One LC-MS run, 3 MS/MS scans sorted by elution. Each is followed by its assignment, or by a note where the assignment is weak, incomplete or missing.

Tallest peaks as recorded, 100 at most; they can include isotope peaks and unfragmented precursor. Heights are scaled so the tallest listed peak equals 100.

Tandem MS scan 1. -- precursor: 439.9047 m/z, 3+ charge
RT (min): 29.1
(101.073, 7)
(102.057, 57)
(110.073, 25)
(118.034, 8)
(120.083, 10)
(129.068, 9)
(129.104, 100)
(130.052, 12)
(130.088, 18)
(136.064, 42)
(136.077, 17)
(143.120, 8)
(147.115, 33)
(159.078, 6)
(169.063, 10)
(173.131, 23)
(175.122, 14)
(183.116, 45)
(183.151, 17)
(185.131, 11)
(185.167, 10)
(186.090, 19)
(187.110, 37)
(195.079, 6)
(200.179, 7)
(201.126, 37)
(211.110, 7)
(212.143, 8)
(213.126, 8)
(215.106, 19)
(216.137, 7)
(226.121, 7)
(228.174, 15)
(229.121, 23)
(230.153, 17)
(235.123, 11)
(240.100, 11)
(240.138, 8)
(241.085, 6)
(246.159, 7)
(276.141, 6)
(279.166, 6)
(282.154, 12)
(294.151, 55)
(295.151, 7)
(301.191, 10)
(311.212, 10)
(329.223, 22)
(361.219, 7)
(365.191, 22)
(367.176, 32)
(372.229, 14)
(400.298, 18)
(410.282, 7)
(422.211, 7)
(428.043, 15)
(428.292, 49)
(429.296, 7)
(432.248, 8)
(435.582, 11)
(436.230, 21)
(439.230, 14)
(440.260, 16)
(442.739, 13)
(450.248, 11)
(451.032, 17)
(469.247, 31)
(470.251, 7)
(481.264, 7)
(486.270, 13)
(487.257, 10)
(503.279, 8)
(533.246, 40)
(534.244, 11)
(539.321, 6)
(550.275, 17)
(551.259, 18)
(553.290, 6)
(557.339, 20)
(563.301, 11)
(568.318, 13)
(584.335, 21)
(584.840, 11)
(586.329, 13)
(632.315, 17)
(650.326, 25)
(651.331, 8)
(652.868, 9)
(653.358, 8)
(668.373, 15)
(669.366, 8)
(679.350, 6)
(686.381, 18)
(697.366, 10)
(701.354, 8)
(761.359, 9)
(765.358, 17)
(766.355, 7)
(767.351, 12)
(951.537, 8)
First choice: KVTVEEVN(-17.03)AAM(+15.99)K
Est. probability: 0.70
Competing matches: another sequence or form (0.30)
Annotated peaks: 102.057 is imm. E | 129.104 is y1-H2O | 130.088 is y1-NH3 | 147.115 is y1 | 200.179 is a2 | 228.174 is b2 | 230.153 is y2-CH4SO | 240.100 is internal-N(-17.03)AA | 276.141 is y2-H2O | 294.151 is y2 | 295.151 is y2 M+1 | 301.191 is y3-CH4SO | 311.212 is b3-H2O | 329.223 is b3 | 365.191 is y3 | 372.229 is y4-CH4SO | 400.298 is a4 | 410.282 is b4-H2O | 428.292 is b4 | 429.296 is b4 M+1 | 436.230 is y4 | 469.247 is y5-CH4SO | 470.251 is y5-CH4SO M+1 | 533.246 is y5 | 539.321 is b5-H2O | 557.339 is b5 | 568.318 is y6-CH4SO | 632.315 is y6 | 668.373 is b6-H2O | 686.381 is b6 | 697.366 is y7-CH4SO | 761.359 is y7

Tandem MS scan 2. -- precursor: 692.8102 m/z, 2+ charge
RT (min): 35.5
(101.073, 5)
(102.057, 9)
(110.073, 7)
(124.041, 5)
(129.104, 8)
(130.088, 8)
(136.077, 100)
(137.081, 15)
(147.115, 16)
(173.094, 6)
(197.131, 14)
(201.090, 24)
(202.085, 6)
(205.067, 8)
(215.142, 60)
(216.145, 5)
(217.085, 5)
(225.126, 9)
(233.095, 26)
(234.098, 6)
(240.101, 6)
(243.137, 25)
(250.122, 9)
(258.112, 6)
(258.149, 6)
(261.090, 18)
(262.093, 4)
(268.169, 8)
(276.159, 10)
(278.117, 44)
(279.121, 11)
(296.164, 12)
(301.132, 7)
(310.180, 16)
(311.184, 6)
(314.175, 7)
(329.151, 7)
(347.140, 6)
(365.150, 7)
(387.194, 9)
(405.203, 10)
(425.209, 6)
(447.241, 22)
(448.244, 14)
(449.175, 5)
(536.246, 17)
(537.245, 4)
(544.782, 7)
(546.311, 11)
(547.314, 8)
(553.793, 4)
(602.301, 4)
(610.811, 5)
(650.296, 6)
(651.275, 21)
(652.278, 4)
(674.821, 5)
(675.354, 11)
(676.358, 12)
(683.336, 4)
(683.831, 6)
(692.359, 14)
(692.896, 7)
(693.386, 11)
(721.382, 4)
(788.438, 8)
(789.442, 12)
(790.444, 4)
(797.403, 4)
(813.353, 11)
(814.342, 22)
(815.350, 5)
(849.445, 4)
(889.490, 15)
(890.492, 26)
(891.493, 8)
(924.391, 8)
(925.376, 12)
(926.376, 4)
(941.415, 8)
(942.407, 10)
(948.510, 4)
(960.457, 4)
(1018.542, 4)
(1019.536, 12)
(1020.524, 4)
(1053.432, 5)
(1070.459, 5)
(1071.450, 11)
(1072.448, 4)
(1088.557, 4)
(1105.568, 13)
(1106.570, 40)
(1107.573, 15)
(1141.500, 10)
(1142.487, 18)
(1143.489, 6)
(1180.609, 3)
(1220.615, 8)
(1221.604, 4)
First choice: ELAEQYN(+0.98)MEEK
Est. probability: 0.99
Competing matches: none in contention
Monoisotopic mass: 1383.5864 Da | Error: +14.0 ppm
Annotated peaks: 101.073 is imm. Q | 102.057 is a1 | 129.104 is y1-H2O | 130.088 is y1-NH3 | 136.077 is imm. Y | 137.081 is imm. Y M+1 | 147.115 is y1 | 215.142 is a2 | 216.145 is a2 M+1 | 225.126 is b2-H2O | 243.137 is b2 | 258.149 is y2-H2O | 276.159 is y2 | 296.164 is b3-H2O | 314.175 is b3 | 329.151 is internal-AEQ | 387.194 is y3-H2O | 405.203 is y3 | 425.209 is b4-H2O | 536.246 is y4 | 537.245 is y4 M+1 | 651.275 is y5 | 652.278 is y5 M+1 | 814.342 is y6 | 815.350 is y6 M+1 | 924.391 is y7-H2O | 925.376 is y7-NH3 | 926.376 is y7-NH3 M+1 | 942.407 is y7 | 1053.432 is y8-H2O | 1071.450 is y8 | 1072.448 is y8 M+1 | 1142.487 is y9 | 1143.489 is y9 M+1

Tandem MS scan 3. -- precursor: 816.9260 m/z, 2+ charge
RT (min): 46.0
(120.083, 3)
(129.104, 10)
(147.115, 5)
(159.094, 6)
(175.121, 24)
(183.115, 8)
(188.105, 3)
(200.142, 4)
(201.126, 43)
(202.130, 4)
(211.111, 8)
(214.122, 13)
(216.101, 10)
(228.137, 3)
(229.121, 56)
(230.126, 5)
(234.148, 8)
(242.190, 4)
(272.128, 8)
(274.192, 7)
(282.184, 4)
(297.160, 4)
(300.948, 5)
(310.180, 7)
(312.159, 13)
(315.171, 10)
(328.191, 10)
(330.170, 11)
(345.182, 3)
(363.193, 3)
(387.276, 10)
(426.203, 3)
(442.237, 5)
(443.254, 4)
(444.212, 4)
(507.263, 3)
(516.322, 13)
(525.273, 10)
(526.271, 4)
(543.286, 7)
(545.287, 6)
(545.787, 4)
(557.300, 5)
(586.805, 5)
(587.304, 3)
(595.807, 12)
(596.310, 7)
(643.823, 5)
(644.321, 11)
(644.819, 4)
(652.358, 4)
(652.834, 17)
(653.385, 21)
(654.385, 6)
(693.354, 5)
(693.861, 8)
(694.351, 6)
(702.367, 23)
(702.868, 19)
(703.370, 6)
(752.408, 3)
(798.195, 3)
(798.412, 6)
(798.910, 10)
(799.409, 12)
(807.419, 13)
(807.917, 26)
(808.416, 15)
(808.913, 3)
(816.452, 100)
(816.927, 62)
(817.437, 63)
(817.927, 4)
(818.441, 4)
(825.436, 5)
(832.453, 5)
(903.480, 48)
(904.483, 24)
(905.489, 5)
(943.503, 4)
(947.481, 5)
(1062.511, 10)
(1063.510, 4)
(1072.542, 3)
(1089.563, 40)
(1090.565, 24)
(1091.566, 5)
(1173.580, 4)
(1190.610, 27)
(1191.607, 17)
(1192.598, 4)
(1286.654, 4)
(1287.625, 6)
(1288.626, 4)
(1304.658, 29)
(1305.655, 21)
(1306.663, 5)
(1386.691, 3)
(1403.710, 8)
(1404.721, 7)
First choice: EVVNTWSYHELVR at M+1
Est. probability: 0.99
Competing matches: none in contention
Monoisotopic mass: 1630.8104 Da
Annotated peaks: 159.094 is imm. W | 175.121 is y1 | 188.105 is internal-NT-CO | 201.126 is a2 | 202.130 is a2 M+1 | 211.111 is b2-H2O | 214.122 is internal-VN | 216.101 is internal-NT | 229.121 is b2 | 230.126 is b2 M+1 | 274.192 is y2 | 297.160 is internal-VNT-H2O | 310.180 is b3-H2O | 315.171 is internal-VNT | 328.191 is b3 | 387.276 is y3 | 442.237 is b4 | 516.322 is y4 | 525.273 is b5-H2O | 543.286 is b5 | 545.287 is y8++ | 545.787 is y8++ M+1 | 586.805 is y9-H2O++ | 587.304 is y9-H2O++ M+1 | 595.807 is y9++ | 596.310 is y9++ M+1 | 643.823 is y10-H2O++ | 644.321 is y10-NH3++ | 644.819 is y10-NH3++ M+1 | 652.834 is y10++ | 653.385 is y5 | 654.385 is y5 M+1 | 693.354 is y11-H2O++ | 693.861 is y11-NH3++ | 702.367 is y11++ | 702.868 is y11++ M+1 | 703.370 is y11++ M+2 | 807.419 is parent-H2O++ | 807.917 is parent-NH3++ | 808.416 is parent-NH3++ M+1 | 808.913 is parent-NH3++ M+2 | 903.480 is y7 | 904.483 is y7 M+1 | 905.489 is y7 M+2 | 1072.542 is y8-NH3 | 1089.563 is y8 | 1090.565 is y8 M+1 | 1091.566 is y8 M+2 | 1173.580 is y9-NH3 | 1190.610 is y9 | 1191.607 is y9 M+1 | 1286.654 is y10-H2O | 1287.625 is y10-NH3 | 1288.626 is y10-NH3 M+1 | 1304.658 is y10 | 1305.655 is y10 M+1 | 1306.663 is y10 M+2 | 1386.691 is y11-NH3 | 1403.710 is y11 | 1404.721 is y11 M+1

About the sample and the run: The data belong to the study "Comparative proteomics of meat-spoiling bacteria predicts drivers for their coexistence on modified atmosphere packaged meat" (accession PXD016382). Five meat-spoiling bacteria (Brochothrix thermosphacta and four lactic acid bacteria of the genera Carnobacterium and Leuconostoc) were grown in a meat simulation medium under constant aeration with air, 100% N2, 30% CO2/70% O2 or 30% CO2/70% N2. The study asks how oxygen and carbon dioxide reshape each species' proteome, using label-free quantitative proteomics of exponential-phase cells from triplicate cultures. Experimental condition: material: bacterial cells; medium: meat simulation medium; time: exponential growth phase. Enzyme used for proteolysis: trypsin. Spectra were acquired by HCD fragmentation; the instrument was Q Exactive HF-X.